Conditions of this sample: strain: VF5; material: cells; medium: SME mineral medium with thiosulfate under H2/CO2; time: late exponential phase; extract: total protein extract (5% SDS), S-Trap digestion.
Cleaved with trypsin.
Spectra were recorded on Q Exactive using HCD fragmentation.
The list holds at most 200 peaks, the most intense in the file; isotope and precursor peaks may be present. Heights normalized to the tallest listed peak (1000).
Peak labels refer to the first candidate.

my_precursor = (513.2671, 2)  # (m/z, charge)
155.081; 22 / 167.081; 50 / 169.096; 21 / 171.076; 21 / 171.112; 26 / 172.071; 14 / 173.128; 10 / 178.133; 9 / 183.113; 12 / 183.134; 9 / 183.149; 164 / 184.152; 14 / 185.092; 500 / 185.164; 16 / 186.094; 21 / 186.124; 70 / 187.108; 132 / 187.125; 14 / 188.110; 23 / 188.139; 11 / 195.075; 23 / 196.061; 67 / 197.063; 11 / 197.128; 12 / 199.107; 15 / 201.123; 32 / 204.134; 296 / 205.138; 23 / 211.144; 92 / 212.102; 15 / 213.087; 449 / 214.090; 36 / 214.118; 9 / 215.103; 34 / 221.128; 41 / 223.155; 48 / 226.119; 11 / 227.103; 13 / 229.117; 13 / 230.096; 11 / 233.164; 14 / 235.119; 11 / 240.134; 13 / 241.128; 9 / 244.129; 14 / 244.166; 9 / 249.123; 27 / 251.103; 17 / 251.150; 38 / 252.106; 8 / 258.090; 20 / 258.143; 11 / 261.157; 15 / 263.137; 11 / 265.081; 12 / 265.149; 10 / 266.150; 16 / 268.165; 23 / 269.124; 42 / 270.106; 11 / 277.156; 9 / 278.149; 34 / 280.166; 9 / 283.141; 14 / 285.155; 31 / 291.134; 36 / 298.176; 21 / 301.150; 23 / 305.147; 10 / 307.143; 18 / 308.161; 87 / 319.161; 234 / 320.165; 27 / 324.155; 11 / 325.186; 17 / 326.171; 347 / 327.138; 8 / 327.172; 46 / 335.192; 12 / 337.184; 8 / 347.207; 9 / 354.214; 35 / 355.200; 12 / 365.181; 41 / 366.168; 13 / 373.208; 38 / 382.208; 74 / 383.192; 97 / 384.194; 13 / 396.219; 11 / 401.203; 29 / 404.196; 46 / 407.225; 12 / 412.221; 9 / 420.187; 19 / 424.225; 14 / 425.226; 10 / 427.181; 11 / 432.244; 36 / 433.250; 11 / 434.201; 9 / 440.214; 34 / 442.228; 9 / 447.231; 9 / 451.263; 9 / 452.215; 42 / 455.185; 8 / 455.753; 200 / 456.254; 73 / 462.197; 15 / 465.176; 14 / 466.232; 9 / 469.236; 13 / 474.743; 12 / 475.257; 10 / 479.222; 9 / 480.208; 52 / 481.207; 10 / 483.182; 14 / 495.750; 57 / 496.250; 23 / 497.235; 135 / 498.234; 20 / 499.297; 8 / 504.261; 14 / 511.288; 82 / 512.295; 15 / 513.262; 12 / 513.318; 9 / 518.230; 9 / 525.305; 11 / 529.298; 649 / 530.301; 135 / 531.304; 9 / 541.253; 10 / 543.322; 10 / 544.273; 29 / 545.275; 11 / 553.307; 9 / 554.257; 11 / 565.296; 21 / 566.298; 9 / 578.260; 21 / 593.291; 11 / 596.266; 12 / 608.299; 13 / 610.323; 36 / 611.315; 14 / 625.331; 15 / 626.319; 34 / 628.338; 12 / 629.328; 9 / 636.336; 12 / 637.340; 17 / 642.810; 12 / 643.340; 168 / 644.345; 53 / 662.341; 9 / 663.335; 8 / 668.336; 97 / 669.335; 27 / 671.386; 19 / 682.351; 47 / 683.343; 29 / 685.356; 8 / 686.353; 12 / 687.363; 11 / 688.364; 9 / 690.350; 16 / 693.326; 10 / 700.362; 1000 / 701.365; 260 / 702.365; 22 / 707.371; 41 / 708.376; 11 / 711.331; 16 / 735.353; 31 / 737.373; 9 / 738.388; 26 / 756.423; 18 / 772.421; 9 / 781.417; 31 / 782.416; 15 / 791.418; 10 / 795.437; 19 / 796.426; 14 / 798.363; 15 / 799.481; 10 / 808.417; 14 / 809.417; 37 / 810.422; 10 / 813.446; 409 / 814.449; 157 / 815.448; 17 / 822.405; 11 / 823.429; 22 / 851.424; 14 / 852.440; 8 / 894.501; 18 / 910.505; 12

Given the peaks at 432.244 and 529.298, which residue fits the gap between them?
Delta = 97.054; match: proline (P) (residue mass 97.053).

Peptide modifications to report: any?
No, none to report.

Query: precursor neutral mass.
(m/z − 1.00728) × 2 = 1024.520 Da.

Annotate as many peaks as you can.
204.13 [y2] | 319.16 [y3] | 432.24 [y4] | 529.30 [y5] | 265.15 [y5++] | 643.34 [y6] | 700.36 [y7] | 813.45 [y8] | 407.23 [y8++] | 910.51 [y9] | 455.75 [y9++] | 213.09 [b2] | 326.17 [b3] | 383.19 [b4] | 497.24 [b5] | 707.37 [b7] | 822.41 [b8] | 186.12 [y2-H2O] | 187.11 [y2-NH3] | 301.15 [y3-H2O] | 511.29 [y5-H2O] | 625.33 [y6-H2O] | 626.32 [y6-NH3] | 682.35 [y7-H2O] | 795.44 [y8-H2O] | 796.43 [y8-NH3] | 195.08 [b2-H2O] | 308.16 [b3-H2O] | 365.18 [b4-H2O] | 479.22 [b5-H2O] | 480.21 [b5-NH3] | 690.35 [b7-NH3] | 185.09 [a2] | 298.18 [a3] | 355.20 [a4] | 504.26 [precursor-H2O++] | 513.26 [precursor++] | 171.11 [int. LG] | 172.07 [int. GN] | 183.15 [int. PL-CO] | 201.12 [int. LD-CO] | 211.14 [int. PL] | 212.10 [int. NP] | 229.12 [int. LD] | 268.17 [int. PLG] | 269.12 [int. GNP] | 285.16 [int. LGN] | 325.19 [int. NPL] | 382.21 [int. PLGN] | 440.21 [int. NPLD] | 184.15 [int. PL-CO M+1] | 186.09 [a2 M+1] | 187.13 [y2-H2O M+1] | 188.11 [y2-NH3 M+1] | 205.14 [y2 M+1] | 214.09 [b2 M+1] | 320.17 [y3 M+1] | 327.17 [b3 M+1] | 384.19 [b4 M+1] | 433.25 [y4 M+1] | 456.25 [y9++ M+1] | 481.21 [b5-NH3 M+1] | 498.23 [b5 M+1] | 512.30 [y5-H2O M+1] | 530.30 [y5 M+1] | 531.30 [y5 M+2] | 644.35 [y6 M+1] | 701.37 [y7 M+1] | 702.37 [y7 M+2] | 708.38 [b7 M+1] | 814.45 [y8 M+1] | 815.45 [y8 M+2]

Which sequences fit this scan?
DPLGNPLDGK, 0.99